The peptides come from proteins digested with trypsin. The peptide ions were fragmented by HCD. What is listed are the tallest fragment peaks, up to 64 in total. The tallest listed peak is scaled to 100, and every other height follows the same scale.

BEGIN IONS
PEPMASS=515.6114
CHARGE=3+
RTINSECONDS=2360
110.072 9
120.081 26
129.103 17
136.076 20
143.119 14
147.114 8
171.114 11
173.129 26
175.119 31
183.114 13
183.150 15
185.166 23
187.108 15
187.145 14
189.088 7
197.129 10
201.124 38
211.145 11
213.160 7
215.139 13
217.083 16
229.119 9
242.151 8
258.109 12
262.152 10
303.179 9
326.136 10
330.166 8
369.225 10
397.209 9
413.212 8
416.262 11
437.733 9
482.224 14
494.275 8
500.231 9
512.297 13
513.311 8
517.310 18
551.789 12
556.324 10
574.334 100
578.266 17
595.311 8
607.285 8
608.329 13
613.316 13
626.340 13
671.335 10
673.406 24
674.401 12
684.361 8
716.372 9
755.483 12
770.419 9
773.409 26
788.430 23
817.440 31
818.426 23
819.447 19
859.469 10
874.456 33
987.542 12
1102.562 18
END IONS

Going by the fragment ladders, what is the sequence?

Charge 3+ and m/z 515.6114 put the neutral mass of the precursor at 1543.812 Da.

y series read C-terminus first; origin at water plus a proton (19.018):
y1 175.119: +156.101 = R
y2 262.152: +87.033 = S
y4 512.297: +250.145 = a mass that would fit H + L/I
y5 626.340: +114.043 = N
y6 773.409: +147.069 = F
y7 874.456: +101.047 = T
y8 987.542: +113.086 = L/I
y9 1102.562: +115.020 = D
Last y -> MH+ (whole peptide): 442.26 = residues left unassigned

b ions read from the N-terminal end; the starting point is a proton (1.007):
b2 201.124: +200.117 = a mass that would fit L/I + S, or T + V
b3 330.166: +129.042 = E

The complement of y 1102.562 lies 113.10 from b 330.166: L/I

These singly charged ions give only part of the sequence: [200.117]ELDLTFN[250.145]SR. I and L are not distinguished.

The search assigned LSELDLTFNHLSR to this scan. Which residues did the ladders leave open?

The gap of 200.117 is LS, calculated 200.116.
The gap of 250.145 is HL, calculated 250.143.
Whole peptide: calculated 1543.799 Da, measured 1543.812.

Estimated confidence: 0.90
Peak assignments: 175.12 = y1, 262.15 = y2, 512.30 = y4, 626.34 = y5, 773.41 = y6, 874.46 = y7, 437.73 = y7²⁺, 987.54 = y8, 494.28 = y8²⁺, 1102.56 = y9, 551.79 = y9²⁺, 608.33 = y10²⁺, 716.37 = y12²⁺, 201.12 = b2, 330.17 = b3, 183.11 = b2-H2O, 173.13 = a2, 500.23 = internal-TFNH, 110.07 = H immonium, 120.08 = F immonium